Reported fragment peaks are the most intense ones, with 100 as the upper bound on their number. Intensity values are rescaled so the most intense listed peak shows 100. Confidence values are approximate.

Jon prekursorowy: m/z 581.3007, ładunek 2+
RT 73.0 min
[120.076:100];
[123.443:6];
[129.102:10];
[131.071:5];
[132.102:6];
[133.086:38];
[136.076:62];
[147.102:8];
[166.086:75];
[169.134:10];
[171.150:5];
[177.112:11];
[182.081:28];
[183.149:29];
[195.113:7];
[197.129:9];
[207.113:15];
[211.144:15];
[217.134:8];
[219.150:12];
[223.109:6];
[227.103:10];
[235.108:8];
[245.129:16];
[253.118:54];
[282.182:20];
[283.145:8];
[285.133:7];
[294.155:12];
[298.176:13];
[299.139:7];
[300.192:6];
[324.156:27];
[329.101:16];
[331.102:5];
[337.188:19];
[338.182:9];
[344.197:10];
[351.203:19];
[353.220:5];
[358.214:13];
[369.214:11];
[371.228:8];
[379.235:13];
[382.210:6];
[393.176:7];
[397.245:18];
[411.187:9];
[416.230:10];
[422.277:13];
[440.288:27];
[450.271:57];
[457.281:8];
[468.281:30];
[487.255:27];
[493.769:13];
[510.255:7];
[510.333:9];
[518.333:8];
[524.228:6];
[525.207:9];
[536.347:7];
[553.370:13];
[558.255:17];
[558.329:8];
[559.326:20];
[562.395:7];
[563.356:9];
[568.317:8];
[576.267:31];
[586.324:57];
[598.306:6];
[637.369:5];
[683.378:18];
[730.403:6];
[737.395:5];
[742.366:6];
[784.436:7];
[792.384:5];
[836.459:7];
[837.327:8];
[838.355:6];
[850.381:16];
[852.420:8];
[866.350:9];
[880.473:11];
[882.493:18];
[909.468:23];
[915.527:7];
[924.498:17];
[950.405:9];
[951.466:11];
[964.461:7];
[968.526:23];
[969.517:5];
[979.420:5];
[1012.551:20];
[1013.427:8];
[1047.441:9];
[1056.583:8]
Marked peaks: y1+ +F (166.086), y2+ +S (253.118), y5+ +PPE (576.267), b2+ +VP (197.129), b3+ +F (344.197), b4+ +I (457.281), b5+ +E (586.324), b6+ +P (683.378), b8+ +PE (909.468), y2-H2O+ (235.108), y5-H2O+ (558.255), b5-H2O+ (568.317), a2+ (169.134), a5+ (558.329), int(EPP) (324.156), int(PFI) (358.214), int(PPES) (411.187), int(PFIE) (487.255)
Matches:
* VPFIEPPESF - near certain, 99%
PTMs: none
Chemical formula: C57H80N10O16
Matched intensity: 27%
Cleavages seen: 7 of 9
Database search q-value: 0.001
Protein's organism: Homo sapiens
Stretches of unproven order: V1-P2, P7-E8

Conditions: Taxonomy: Homo sapiens. Conditions of this sample: strain: C1R.B*35:01; material: B-lymphoblastoid cells; genotype: transfected with HLA-B*35:01; treatment: uninfected; extract: HLA class I peptides immunopurified with W6/32 antibody; fraction: pool 9. No digest: the peptides were measured without adding a protease. Instrument = Q Exactive.